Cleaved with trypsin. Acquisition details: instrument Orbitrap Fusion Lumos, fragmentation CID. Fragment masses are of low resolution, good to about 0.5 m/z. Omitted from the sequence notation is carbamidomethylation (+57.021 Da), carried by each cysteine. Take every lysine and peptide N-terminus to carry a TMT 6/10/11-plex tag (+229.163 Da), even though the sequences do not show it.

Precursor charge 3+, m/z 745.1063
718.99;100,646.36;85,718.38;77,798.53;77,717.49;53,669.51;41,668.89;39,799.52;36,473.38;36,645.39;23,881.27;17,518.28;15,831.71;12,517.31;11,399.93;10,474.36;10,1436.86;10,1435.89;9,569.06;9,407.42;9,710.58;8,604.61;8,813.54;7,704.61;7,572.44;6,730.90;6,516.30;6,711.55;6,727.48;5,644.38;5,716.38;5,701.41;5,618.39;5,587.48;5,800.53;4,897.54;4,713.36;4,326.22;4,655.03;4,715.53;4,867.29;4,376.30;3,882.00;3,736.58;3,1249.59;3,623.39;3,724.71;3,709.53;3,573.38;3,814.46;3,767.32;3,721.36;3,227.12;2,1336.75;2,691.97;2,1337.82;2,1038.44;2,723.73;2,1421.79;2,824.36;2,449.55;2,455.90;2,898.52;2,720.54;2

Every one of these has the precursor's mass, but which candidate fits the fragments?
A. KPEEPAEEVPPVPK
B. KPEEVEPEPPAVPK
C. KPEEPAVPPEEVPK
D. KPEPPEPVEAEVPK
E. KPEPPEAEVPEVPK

E, sequence KPEPPEAEVPEVPK.

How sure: firm
Fragment matches: 376.30 y1; 399.93 y5++; 407.42 b3++; 455.90 b4++; 473.38 y2; 474.36 y2 M+1; 569.06 b6++; 572.44 y3; 573.38 y3 M+1; 587.48 b1; 604.61 b7++; 668.89 b8++; 701.41 y4; 709.53 b9-H2O++; 718.38 b9++; 798.53 y5; 799.52 y5 M+1; 813.54 b3; 814.46 b3 M+1; 831.71 b11++; 881.27 b12++; 897.54 y6; 898.52 y6 M+1; 1336.75 b8; 1337.82 b8 M+1; 1435.89 b9; 1436.86 b9 M+1